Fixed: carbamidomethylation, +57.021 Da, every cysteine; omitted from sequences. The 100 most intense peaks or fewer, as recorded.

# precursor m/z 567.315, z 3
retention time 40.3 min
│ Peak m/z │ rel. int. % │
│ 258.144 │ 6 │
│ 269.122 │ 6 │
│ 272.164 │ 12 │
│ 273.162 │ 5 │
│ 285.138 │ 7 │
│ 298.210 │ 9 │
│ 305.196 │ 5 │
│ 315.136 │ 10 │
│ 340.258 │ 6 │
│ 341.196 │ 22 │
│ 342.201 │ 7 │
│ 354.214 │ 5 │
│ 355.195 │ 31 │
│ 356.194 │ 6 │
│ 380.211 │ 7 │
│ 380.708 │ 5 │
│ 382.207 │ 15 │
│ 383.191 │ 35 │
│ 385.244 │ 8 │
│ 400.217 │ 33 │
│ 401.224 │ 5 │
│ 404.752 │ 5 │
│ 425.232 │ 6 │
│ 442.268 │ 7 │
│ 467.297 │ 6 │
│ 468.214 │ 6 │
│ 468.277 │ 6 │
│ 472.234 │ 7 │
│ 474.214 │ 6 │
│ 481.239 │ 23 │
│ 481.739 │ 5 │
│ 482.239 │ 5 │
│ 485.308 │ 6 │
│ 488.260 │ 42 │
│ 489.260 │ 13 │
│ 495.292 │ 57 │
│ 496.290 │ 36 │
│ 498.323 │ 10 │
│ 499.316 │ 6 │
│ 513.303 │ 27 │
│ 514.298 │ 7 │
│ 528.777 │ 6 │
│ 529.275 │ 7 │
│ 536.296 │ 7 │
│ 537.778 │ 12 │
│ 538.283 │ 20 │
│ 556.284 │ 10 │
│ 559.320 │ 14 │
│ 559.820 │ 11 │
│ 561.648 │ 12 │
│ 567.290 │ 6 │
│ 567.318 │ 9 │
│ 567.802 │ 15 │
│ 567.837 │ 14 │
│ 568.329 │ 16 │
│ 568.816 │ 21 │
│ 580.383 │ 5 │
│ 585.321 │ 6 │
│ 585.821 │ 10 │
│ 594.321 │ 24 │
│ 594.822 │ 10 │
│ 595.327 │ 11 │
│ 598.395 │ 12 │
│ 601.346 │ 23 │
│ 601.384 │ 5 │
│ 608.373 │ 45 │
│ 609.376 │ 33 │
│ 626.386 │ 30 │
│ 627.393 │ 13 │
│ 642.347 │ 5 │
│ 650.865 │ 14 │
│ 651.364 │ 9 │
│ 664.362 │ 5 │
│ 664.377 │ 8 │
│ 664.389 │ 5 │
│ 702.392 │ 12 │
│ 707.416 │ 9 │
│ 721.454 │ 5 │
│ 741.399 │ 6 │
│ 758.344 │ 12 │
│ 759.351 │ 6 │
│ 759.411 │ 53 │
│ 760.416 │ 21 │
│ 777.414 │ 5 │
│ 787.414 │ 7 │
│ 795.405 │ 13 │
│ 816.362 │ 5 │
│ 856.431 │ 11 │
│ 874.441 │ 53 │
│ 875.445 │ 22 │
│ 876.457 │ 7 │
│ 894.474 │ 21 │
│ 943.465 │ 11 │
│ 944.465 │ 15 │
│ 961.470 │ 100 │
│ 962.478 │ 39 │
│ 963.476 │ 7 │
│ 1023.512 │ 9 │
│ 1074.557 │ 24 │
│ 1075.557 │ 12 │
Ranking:
#1 QSAILLLSDGTIFHGK: secure, 99%
Modified residues: none
Elemental formula: C77H126N20O23
Explained intensity: 68%
Bond coverage: 11 of 15
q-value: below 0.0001
Source protein: Carbamoyl phosphate synthase small chain (carA, A0AAC9CZY5)
Location: 7-22
Precursor neutral mass: 1698.923 Da
Identified fragments:
| m/z | ion |
|---|---|
| 341.196 | y3 +HGK |
| 488.260 | y4 +F |
| 601.346 | y5 +I |
| 702.392 | y6 +T |
| 759.411 | y7 +G |
| 380.211 | y7^2 |
| 874.441 | y8 +D |
| 961.470 | y9 +S |
| 481.239 | y9^2 |
| 1074.557 | y10 +L |
| 537.778 | y10^2 |
| 594.321 | y11^2 +L |
| 650.865 | y12^2 +L |
| 400.217 | b4 |
| 513.303 | b5 +L |
| 626.386 | b6 +L |
| 777.414 | b15^2 |
| 741.399 | y7-18 |
| 856.431 | y8-18 |
| 943.465 | y9-18 |
| 472.234 | y9-18^2 |
| 528.777 | y10-18^2 |
| 529.275 | y10-17^2 |
| 585.321 | y11-18^2 |
| 642.347 | y12-17^2 |
| 269.122 | b3-18 |
| 382.207 | b4-18 |
| 383.191 | b4-17 |
| 495.292 | b5-18 |
| 608.373 | b6-18 |
| 721.454 | b7-18 |
| 485.308 | a5 |
| 598.395 | a6 |
| 561.648 | p-17^3 |
| 567.318 | p^3 |
| 298.210 | internal-AIL |
| 340.258 | internal-ILL |
| 385.244 | internal-SAIL |
| 342.201 | y3 M+1 |
| 401.224 | b4 M+1 |
| 481.739 | y9^2 M+1 |
| 482.239 | y9^2 M+2 |
| 489.260 | y4 M+1 |
| 594.822 | y11^2 M+1 |
| 595.327 | y11^2 M+2 |
| 609.376 | b6-18 M+1 |
| 627.393 | b6 M+1 |
| 651.364 | y12^2 M+1 |
| 760.416 | y7 M+1 |
| 875.445 | y8 M+1 |
| 962.478 | y9 M+1 |
| 963.476 | y9 M+2 |
| 1075.557 | y10 M+1 |

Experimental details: The sample comes from Flavobacterium sp. F52. Recorded for this sample: strain: DSM2064 (UW101); material: whole cells; medium: minimal A medium with glucose. The digesting enzyme was trypsin. The experiment used Orbitrap Fusion as its mass spectrometer.